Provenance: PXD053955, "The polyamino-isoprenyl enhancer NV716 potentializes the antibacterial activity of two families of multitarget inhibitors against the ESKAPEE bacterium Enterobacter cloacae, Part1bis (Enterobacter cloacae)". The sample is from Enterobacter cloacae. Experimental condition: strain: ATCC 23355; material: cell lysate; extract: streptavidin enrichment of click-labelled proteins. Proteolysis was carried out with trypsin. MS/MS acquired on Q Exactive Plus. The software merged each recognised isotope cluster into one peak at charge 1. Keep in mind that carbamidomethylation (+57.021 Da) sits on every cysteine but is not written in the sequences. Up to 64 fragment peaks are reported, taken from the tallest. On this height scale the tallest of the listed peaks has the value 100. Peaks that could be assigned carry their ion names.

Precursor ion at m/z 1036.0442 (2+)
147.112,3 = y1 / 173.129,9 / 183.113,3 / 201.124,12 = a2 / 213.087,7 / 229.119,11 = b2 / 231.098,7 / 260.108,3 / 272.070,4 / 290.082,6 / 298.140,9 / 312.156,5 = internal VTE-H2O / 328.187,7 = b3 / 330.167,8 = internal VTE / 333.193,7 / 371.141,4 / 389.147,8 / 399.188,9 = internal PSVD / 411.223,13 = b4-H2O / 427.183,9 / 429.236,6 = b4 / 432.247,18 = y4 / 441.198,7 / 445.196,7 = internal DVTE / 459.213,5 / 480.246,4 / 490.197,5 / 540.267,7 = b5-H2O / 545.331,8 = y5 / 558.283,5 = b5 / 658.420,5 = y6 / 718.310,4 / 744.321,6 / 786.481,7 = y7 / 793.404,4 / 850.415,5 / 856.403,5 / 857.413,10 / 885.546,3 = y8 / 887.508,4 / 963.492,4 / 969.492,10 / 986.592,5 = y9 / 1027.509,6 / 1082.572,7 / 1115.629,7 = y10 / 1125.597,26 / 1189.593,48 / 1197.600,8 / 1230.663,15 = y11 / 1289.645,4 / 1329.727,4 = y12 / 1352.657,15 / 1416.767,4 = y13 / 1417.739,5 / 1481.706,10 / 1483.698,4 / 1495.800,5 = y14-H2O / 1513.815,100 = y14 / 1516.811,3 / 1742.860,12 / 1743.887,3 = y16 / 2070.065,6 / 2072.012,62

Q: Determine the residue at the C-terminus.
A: K, lysine.

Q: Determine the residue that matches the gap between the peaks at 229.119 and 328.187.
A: The spacing comes out at 99.068. That corresponds to valine (V), residue mass 99.068.

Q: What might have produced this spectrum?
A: IDVTEPSVDETVQIIN[Deamidated]GLK
Chance of being right: 90%

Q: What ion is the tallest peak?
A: m/z 1513.815 corresponds to y14, i.e. the last 14 residues (PSVDETVQIINGLK), charge 1+.

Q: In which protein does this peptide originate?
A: ATP-dependent Clp protease ATP-binding subunit ClpA (TUM16652_07140, A0ABD0BKU5), residues 345 to 363 (other genes whose proteins hold it: 1).

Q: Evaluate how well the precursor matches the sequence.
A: Against the calculated m/z of 1036.0439, the error is +0.3 ppm.